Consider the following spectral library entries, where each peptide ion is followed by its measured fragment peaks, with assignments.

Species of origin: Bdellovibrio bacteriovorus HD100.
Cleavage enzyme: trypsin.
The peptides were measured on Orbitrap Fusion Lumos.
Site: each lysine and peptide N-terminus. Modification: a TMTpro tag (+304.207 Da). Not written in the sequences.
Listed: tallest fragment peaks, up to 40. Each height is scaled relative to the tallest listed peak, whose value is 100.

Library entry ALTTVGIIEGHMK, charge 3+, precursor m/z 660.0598
110.07	20	imm(H)
226.82	22	?
230.17	7	?
305.21	8	tag ion
328.21	8	?
337.21	12	?
360.21	25	y(3)++
376.25	13	b(1)
386.75	11	?
388.72	16	y(4)++
424.26	17	?
444.24	6	y(5)-H2O++
451.32	51	y(1)
453.24	10	y(5)++
480.80	7	?
489.34	14	b(2)
509.79	10	y(6)++
576.40	5	?
582.36	63	y(2)
590.38	18	b(3)
594.84	6	y(8)++
673.42	17	b(4)-H2O
684.91	8	?
691.43	36	b(4)
719.42	18	y(3)
772.49	9	b(5)-H2O
776.44	32	y(4)
790.50	18	b(5)
847.52	100	b(6)
887.47	9	y(5)-H2O
905.48	30	y(5)
911.03	8	?
911.52	14	?
932.60	8	a(7)
960.60	38	b(7)
1018.56	15	y(6)
1073.69	8	b(8)
1188.67	13	y(8)
1202.73	6	b(9)
1259.75	11	b(10)
Probability correct: 99%

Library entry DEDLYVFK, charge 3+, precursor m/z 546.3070
136.08	41	imm(Y)
226.81	16	?
226.83	56	?
275.17	6	?
299.70	5	y(2)++
303.31	4	?
304.86	4	?
305.22	7	tag ion
320.37	4	?
351.27	4	?
388.29	7	?
418.20	6	?
418.30	4	?
420.24	7	b(1)
433.27	8	?
451.32	55	y(1)
598.39	56	y(2)
663.31	7	?
664.31	100	b(3)
664.92	5	?
697.46	10	y(3)
745.45	5	?
749.40	9	a(4)
777.39	61	b(4)
912.46	9	a(5)
940.46	25	b(5)
Probability correct: 99%